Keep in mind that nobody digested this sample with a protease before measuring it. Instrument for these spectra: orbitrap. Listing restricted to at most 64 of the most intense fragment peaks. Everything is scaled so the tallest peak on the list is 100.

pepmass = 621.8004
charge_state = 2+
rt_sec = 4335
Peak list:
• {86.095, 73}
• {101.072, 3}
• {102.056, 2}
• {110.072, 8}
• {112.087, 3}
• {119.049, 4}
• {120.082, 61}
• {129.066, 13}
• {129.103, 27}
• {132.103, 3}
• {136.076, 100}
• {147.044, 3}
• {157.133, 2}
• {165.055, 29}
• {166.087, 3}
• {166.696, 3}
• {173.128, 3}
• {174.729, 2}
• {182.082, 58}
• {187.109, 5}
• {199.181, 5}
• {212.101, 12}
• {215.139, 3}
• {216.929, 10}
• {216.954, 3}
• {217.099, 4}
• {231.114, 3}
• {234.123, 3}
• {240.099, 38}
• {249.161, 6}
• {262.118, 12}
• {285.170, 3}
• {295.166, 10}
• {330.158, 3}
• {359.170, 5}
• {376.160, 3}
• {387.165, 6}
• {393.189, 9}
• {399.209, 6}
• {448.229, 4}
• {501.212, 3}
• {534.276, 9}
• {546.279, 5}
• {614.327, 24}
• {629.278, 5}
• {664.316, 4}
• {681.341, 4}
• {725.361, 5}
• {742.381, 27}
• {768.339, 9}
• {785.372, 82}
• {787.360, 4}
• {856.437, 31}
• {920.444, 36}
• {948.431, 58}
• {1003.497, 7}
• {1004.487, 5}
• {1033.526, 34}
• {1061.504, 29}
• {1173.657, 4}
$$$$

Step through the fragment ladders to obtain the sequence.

Taking the precursor at m/z 621.8004 with its charge of 2+, we get a neutral mass of 1241.586 Da.

y series read C-terminus first; origin at water plus a proton (19.018):
y1 182.082: +163.064 = Y
y2 295.166: +113.084 = L/I
y4 614.327: +319.161 = perhaps R + Y (order unknown)
y5 742.381: +128.054 = Q
y6 856.437: +114.056 = N
y7 1003.497: +147.060 = F
Delta mass, final y ion to intact peptide (MH+): 239.10 = unidentified residues

b ladder, read from the N-terminal end, beginning with a proton (1.007):
b(n) 240.099: +239.092 = unidentified residues
b(n) 387.165: +147.066 = F
b(n) 501.212: +114.047 = N
b(n) 629.278: +128.066 = Q
b(n) 785.372: +156.094 = R
b(n) 948.431: +163.059 = Y
b(n) 1061.504: +113.073 = L/I
Subtract the last b ion from the whole peptide (MH+, less water): 163.08 = Y

Partial sequence: [239.092]FNQRYLY. L = Leu or Ile.

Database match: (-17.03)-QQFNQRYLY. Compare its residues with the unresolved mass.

239.092 Da is (-17.03)-QQ, whose residues add up to 239.091.
Peptide mass: 1241.583 Da (calculated).

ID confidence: almost certain, 99%
Annotation:
mz,ion
136.076,imm. Y
785.372,b6
86.095,imm. L/I
120.082,imm. F
948.431,b7
182.082,y1
240.099,b2
920.444,a7
1033.526,a8
856.437,y6
1061.504,b8
742.381,y5
614.327,y4
212.101,a2
262.118,int(FN)
295.166,y2
768.339,b6-NH3
393.189,b6^2
1003.497,y7
399.209,int(NQR)
387.165,b3
359.170,a3
546.279,int(FNQR)
725.361,y5-NH3
629.278,b5
448.229,int(QRY)
112.087,imm. R-NH3
234.123,int(FN-CO)
285.170,int(QR)
101.072,imm. Q
501.212,b4